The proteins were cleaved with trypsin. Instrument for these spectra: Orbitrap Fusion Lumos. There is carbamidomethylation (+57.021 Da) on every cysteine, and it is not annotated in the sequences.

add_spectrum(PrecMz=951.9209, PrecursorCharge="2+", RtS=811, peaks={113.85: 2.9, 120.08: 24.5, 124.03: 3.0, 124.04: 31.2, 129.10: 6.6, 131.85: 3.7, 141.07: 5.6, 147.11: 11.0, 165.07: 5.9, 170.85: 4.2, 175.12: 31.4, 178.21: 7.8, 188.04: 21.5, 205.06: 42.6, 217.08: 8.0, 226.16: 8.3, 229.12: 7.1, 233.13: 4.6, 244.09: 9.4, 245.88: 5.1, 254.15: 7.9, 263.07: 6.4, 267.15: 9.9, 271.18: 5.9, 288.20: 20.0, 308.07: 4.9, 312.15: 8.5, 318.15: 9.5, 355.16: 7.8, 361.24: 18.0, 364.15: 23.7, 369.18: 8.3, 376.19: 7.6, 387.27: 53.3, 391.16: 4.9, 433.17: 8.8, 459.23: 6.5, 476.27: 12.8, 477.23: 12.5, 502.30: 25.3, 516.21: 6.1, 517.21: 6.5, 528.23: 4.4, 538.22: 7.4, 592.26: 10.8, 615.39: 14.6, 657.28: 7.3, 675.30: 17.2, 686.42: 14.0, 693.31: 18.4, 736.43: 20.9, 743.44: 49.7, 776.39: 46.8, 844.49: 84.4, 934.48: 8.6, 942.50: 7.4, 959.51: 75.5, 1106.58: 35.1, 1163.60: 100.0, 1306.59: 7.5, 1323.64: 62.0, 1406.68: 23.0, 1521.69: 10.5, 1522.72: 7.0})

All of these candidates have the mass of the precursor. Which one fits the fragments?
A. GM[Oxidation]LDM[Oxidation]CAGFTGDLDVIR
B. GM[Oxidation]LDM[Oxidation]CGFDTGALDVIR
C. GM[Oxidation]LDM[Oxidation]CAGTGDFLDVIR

Choice B (GM[Oxidation]LDM[Oxidation]CGFDTGALDVIR).

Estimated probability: 0.99
Ion assignments: imm(F) (120.08), b2-CH4SO (141.07), y1 (175.12), b2 (205.06), int. DT (217.08), int. LD (229.12), b3-CH4SO (254.15), int. DM[Oxidation] (263.07), y2-NH3 (271.18), y2 (288.20), int. M[Oxidation]C (308.07), b3 (318.15), int. FDT (364.15), b4-CH4SO (369.18), y3 (387.27), b4 (433.17), y4 (502.30), b5-CH4SO (516.21), y5 (615.39), y6 (686.42), y7 (743.44), y8 (844.49), y9-NH3 (942.50), y9 (959.51), y10 (1106.58), y11 (1163.60), y12-NH3 (1306.59), y12 (1323.64), y13-CH4SO (1406.68), y14-CH4SO (1521.69)